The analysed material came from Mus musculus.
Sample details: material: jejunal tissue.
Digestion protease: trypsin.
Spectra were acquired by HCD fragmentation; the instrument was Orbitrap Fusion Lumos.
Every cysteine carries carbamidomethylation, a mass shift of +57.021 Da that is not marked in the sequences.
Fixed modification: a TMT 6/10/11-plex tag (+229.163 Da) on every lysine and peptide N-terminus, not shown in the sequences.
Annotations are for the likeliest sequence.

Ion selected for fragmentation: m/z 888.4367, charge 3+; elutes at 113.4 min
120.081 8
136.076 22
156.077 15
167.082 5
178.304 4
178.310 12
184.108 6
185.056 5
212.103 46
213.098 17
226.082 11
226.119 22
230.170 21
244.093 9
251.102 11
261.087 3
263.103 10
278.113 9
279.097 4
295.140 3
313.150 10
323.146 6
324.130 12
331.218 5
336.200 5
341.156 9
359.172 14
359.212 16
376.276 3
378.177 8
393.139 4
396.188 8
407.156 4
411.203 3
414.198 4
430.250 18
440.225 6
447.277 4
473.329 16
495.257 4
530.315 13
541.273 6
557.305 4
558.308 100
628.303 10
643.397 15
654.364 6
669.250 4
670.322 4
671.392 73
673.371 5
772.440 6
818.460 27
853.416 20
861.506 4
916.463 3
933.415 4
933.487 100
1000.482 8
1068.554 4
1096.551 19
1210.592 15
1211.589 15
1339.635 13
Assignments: y1+ +H at 156.077, y2+ +G at 213.098, y3+ +Q at 341.156, y4+ +V at 440.225, y5+ +T at 541.273, y6+ +S at 628.303, y8+ +PQ at 853.416, y9+ +F at 1000.482, y11+ +PN at 1211.589, b1+ +E at 359.212, b2+ +A at 430.250, b3+ +Q at 558.308, b4+ +I at 671.392, b5+ +F at 818.460, b6+ +D at 933.487, b7+ +Y at 1096.551, b8+ +N at 1210.592, b9+ +E at 1339.635, y3-H2O+ at 323.146, y3-NH3+ at 324.130, y4-NH3++ at 212.103, b4-NH3+ at 654.364, b6-NH3+ at 916.463, a1+ at 331.218, a3+ at 530.315, a4+ at 643.397, a7+ at 1068.554, NE-H2O internal at 226.082, PQ internal at 226.119, NE internal at 244.093, DY-CO internal at 251.102, FD internal at 263.103, YN internal at 278.113, DY internal at 279.097, PQS-H2O internal at 295.140, PQS internal at 313.150, PNF internal at 359.172, DYN internal at 393.139, YNE internal at 407.156, PQST internal at 414.198, imm F at 120.081, imm Y at 136.076, tag ion at 230.170
Ranked matches:
  EAQIFDYNEIPNFPQSTVQGH - 0.99
Formula: C117[13C]4H176N29[15N]O38
Precursor mass error: +0.6 ppm
Cleavages seen: 18 of 20
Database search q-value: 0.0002
Observed mass: 2662.288 Da
Residues the ladder does not order: P11-N12, P14-Q15